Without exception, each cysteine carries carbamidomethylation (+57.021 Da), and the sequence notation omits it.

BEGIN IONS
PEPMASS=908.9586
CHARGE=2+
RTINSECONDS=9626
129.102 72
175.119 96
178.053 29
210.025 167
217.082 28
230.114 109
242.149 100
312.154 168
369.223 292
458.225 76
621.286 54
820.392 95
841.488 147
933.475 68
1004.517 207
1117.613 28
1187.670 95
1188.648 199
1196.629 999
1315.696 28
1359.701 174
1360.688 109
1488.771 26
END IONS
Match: DTLQYPEEPVYLPPR
ID confidence: 90%
Modified residues: none
Chemical formula: C84H125N19O26
Monoisotopic mass: 1815.9043 Da
Bonds covered: 6 of 14
Source protein: NADH-quinone oxidoreductase subunit I (nuoI, Q88FH0)
Location: 31-45
Protein's organism: Pseudomonas putida
Observed mass: 1815.903 Da
Order not shown by the fragments: D1-T2, L3-Q4, P6-E8, P9-L12
Labelled peaks:
175.119 y1
217.082 b2
242.149 LQ internal
312.154 b3-H2O
369.223 y3
458.225 b4
621.286 b5
841.488 y7
1196.629 y10
1359.701 y11

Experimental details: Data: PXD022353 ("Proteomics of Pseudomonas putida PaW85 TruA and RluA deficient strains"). The specimen is from Pseudomonas putida KT2440. The protease used was trypsin. Spectrometer: LTQ Orbitrap XL.